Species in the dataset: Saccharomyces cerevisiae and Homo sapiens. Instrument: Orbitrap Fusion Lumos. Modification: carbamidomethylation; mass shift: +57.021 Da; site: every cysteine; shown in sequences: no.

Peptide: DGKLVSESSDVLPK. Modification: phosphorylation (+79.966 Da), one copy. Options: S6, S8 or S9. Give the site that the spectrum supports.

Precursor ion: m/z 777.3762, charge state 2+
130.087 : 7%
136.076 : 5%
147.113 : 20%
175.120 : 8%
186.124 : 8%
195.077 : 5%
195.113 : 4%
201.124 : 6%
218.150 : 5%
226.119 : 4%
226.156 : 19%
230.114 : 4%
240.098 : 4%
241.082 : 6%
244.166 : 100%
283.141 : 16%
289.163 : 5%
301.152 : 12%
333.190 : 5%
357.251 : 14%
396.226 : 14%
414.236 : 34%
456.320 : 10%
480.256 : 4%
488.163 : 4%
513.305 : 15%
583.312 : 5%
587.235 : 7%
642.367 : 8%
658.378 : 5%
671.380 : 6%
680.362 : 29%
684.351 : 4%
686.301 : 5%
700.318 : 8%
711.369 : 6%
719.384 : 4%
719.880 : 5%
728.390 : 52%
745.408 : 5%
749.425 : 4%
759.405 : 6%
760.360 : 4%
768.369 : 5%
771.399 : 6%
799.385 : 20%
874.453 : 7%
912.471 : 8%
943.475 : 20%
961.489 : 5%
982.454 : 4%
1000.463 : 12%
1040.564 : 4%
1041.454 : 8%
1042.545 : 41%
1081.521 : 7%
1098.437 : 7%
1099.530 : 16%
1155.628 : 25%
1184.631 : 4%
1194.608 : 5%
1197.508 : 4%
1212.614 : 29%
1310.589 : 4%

With the modification at S6, the peptide reads DGKLVS[Phospho]ESSDVLPK. Evidence: y7 at 745.408 and y8 at 874.453. Fits S6. Does not fit S8. Looking at y6 at 658.378, y7 at 745.408 and y8 at 874.453, the match is with S6, not with S9.

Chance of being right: 0.95
Fragment ions: 147.113: y1 +K | 244.166: y2 +P | 357.251: y3 +L | 456.320: y4 +V | 658.378: y6 +SD | 745.408: y7 +S | 874.453: y8 +E | 1041.454: y9 +S[Phospho] | 301.152: b3 +DGK | 414.236: b4 +L | 513.305: b5 +V | 1098.437: b10 | 1197.508: b11 +V | 1310.589: b12 +L | 130.087: y1-NH3 | 226.156: y2-H2O | 943.475: y9-H3PO4 | 1042.545: y10-H3PO4 | 1155.628: y11-H3PO4 | 642.367: y12-H3PO4^2 | 283.141: b3-H2O | 396.226: b4-H2O | 711.369: b7-H3PO4 | 1000.463: b10-H3PO4 | 1099.530: b11-H3PO4 | 1212.614: b12-H3PO4 | 728.390: prec-H3PO4^2 | 768.369: prec-H2O^2 | 186.124: internal GK